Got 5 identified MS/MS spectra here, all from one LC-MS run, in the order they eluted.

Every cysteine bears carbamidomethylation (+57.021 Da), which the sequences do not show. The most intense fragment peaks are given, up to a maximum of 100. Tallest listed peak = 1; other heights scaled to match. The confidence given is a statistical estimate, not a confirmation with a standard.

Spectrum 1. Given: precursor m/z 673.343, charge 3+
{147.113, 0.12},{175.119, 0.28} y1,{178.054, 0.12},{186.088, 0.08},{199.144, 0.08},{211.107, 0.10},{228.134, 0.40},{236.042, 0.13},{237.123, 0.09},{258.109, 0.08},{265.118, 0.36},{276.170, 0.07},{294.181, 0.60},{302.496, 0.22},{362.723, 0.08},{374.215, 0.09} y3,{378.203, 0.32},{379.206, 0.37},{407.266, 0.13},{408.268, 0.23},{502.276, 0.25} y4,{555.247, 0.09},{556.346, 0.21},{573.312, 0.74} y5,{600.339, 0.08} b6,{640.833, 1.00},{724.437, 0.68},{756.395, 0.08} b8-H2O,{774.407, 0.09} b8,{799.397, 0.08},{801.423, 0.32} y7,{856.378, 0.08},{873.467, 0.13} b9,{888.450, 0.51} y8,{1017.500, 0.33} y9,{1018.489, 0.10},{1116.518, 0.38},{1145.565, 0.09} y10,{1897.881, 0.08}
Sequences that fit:
1. TAKDALSSVQESQ(deam)VAQQAR, 95%
PTMs: deamidation on Q13 | Calculated monoisotopic mass: 2017.0076 Da | Backbone bonds with an ion: 10 of 18

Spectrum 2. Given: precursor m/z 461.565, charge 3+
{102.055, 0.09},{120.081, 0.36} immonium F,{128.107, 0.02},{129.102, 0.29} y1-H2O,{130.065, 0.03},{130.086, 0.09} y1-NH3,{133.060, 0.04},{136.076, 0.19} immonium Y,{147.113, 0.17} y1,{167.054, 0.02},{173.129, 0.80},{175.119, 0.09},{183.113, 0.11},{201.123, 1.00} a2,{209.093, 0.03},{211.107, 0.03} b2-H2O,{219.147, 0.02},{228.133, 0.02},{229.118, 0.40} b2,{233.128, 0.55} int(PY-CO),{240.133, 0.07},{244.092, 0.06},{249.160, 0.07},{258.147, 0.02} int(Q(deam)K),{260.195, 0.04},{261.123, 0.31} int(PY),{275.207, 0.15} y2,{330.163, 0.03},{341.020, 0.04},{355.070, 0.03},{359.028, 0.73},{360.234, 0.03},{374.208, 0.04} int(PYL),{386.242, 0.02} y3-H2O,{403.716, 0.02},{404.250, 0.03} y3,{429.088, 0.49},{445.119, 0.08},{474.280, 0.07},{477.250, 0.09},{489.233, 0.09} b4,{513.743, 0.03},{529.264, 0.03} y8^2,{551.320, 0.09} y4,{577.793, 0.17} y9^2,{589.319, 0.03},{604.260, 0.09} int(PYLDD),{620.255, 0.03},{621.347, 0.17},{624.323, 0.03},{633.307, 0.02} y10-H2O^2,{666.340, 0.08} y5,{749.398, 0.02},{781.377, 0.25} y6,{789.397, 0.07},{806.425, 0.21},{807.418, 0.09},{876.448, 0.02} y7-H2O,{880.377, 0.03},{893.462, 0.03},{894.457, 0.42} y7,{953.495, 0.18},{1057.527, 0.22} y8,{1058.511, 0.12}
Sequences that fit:
1. VQ(deam)PYLDDFQ(deam)KK, 98%
PTMs: deamidation on Q2 and deamidation on Q9 | Calculated monoisotopic mass: 1381.6765 Da | Backbone bonds with an ion: 9 of 10

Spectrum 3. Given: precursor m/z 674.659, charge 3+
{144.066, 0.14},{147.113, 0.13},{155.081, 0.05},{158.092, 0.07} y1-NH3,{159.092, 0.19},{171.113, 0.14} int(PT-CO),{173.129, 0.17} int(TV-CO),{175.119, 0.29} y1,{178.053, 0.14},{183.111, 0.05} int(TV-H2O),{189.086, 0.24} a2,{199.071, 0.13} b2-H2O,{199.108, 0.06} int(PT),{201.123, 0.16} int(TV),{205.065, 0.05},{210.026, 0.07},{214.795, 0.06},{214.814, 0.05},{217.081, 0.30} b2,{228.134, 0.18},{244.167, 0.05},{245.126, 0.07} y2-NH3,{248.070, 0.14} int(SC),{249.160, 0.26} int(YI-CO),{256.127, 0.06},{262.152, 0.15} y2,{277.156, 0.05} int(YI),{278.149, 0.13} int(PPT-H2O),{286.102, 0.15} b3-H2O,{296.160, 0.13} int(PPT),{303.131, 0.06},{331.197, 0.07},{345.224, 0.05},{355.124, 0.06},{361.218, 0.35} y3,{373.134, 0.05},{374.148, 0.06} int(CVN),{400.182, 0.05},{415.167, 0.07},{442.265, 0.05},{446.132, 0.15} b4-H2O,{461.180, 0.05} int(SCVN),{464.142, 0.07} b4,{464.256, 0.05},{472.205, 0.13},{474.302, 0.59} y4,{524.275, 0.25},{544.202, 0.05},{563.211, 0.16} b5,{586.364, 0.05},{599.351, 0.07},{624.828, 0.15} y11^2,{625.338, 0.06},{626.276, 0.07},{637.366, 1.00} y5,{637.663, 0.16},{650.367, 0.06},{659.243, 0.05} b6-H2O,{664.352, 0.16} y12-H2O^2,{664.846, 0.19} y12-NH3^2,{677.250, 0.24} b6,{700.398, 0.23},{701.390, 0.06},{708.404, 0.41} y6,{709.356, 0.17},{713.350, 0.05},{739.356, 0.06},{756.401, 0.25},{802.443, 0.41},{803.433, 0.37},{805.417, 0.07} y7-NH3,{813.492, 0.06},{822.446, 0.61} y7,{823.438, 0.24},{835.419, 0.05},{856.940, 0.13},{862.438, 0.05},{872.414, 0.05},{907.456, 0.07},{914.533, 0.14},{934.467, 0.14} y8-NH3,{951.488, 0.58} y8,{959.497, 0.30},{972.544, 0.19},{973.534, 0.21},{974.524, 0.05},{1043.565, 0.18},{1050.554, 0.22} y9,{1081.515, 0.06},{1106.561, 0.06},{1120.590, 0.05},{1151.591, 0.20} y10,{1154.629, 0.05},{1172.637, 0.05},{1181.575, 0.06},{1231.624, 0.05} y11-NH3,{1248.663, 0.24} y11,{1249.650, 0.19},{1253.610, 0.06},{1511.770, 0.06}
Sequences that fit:
1. DTSCVNPPTVQ(deam)NAYIVSR, 90%
2. DTSCVNPPTVQN(deam)AYIVSR, 5%
Same sequence; the site is what is uncertain.
PTMs: deamidation on Q11 | Calculated monoisotopic mass: 2020.9524 Da | Backbone bonds with an ion: 15 of 17

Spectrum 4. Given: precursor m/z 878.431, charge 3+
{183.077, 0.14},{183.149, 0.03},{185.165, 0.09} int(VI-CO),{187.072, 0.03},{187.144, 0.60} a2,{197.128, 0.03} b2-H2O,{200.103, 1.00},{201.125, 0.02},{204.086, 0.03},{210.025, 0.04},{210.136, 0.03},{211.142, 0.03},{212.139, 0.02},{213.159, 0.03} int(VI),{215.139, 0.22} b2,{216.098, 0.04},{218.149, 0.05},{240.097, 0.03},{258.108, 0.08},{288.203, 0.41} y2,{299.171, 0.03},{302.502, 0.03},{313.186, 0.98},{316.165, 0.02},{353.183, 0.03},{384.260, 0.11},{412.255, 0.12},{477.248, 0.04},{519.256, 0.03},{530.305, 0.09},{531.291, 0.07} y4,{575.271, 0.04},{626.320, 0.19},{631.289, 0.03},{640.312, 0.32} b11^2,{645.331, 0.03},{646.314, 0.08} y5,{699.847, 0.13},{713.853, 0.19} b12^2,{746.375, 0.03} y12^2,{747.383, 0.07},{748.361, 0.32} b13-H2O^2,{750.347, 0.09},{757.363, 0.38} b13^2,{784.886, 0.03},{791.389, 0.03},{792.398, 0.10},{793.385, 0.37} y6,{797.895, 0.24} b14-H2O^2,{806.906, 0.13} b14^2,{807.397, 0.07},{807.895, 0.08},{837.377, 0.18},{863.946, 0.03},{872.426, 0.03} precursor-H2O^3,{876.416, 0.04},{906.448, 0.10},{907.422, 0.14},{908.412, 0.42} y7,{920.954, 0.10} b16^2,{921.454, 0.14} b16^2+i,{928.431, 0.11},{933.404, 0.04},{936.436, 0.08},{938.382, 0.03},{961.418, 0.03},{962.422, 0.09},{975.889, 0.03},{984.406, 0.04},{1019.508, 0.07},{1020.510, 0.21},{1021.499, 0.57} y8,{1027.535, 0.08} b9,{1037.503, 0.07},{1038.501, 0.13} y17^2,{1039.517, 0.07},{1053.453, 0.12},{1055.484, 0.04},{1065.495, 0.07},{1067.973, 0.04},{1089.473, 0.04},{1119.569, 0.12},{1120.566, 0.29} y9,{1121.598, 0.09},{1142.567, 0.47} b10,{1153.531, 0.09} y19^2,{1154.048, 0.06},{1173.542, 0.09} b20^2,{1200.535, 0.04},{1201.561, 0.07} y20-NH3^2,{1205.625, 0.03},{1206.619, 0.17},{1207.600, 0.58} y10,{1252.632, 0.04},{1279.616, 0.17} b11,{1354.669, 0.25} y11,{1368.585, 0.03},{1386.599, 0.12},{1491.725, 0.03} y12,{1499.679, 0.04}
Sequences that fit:
1. TILDDLRAEDHFSVIDFN(deam)QN(deam)IR, 85%
2. TILDDLRAEDHFSVIDFNQ(deam)N(deam)IR, 5%
3. TILDDLRAEDHFSVIDFN(deam)Q(deam)NIR, 5%
Same sequence; the site is what is uncertain.
PTMs: deamidation on N18 and deamidation on N20 | Calculated monoisotopic mass: 2632.2769 Da | Backbone bonds with an ion: 14 of 21

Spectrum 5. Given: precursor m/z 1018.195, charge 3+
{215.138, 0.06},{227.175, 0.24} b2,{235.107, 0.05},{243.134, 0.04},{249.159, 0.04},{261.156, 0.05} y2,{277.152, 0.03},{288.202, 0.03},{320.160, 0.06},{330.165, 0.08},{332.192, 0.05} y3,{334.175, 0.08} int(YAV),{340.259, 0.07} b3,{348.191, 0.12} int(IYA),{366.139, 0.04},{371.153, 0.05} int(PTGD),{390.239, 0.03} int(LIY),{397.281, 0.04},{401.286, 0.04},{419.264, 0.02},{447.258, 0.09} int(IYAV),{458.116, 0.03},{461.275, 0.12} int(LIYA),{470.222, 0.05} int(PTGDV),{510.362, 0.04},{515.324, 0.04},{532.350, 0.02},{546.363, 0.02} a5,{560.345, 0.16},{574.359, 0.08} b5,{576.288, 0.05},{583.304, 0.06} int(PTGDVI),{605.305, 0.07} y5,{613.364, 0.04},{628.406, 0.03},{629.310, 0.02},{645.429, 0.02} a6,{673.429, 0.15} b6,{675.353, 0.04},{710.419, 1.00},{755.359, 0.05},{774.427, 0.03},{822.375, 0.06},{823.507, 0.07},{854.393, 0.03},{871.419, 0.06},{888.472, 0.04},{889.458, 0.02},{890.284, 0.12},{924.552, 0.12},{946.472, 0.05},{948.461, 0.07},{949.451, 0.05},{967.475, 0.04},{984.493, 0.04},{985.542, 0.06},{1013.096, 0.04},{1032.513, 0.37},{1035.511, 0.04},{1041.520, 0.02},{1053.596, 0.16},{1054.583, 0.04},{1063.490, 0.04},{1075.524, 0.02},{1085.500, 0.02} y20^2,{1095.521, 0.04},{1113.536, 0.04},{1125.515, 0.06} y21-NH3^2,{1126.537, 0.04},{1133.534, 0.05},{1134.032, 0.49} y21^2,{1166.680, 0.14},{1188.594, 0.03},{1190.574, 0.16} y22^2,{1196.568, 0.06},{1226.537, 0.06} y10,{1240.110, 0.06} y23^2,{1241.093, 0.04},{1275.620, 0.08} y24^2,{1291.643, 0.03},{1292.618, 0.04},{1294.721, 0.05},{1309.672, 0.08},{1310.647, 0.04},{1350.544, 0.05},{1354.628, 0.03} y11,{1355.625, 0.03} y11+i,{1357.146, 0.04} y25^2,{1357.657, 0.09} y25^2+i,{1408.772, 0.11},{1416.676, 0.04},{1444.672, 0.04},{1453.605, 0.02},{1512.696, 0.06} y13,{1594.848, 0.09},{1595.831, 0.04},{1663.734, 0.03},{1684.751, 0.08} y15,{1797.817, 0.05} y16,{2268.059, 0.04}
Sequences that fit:
1. LLIYAVLPTGDVIGDSAKYDVEN(deam)CLANK, 95%
PTMs: deamidation on N23 | Calculated monoisotopic mass: 3051.5475 Da | Backbone bonds with an ion: 15 of 27

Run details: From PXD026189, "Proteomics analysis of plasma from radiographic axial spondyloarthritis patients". The sample originates from Homo sapiens. Plasma proteomics of biologic-naive axial spondyloarthritis patients before and during treatment with the TNF inhibitor adalimumab, sampled at baseline, day 3-5, week 2 and week 14. Patients were classified as responders or non-responders by ASAS20 at week 14 to find markers of treatment effect and response. Sample conditions: material: depleted plasma; treatment: adalimumab; clinical group: axial spondyloarthritis, responder. Protease used: trypsin. The data come from Q Exactive HF.